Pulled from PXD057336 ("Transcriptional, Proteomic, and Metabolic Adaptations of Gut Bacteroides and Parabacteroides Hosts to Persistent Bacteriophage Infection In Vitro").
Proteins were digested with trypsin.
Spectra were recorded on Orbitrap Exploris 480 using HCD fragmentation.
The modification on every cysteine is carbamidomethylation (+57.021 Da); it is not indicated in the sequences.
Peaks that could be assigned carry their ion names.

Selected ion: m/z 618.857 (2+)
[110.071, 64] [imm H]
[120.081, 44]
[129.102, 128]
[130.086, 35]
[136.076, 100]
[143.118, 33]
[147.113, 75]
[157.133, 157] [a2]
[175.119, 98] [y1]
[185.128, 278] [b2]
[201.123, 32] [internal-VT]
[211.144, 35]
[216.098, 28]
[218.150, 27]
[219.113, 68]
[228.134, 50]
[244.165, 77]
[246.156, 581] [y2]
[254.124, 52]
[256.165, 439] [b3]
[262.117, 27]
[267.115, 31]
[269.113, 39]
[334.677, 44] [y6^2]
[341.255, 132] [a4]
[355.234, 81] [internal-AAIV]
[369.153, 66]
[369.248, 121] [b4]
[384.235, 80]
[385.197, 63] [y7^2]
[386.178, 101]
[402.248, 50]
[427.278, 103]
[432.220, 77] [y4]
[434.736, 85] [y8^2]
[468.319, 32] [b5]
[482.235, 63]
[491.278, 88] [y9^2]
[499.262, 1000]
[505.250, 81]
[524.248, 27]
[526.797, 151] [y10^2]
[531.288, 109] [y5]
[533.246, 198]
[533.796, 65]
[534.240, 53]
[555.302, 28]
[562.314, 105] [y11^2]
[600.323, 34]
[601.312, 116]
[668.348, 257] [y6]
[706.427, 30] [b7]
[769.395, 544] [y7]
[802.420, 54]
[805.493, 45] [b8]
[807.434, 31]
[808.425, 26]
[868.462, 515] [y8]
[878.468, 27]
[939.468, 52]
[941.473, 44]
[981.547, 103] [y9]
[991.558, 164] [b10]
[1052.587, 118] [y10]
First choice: LAAIVTHVADAR
Confidence: confident
Modified residues: none
Explained intensity: 59%
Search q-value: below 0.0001
Precursor neutral mass: 1235.699 Da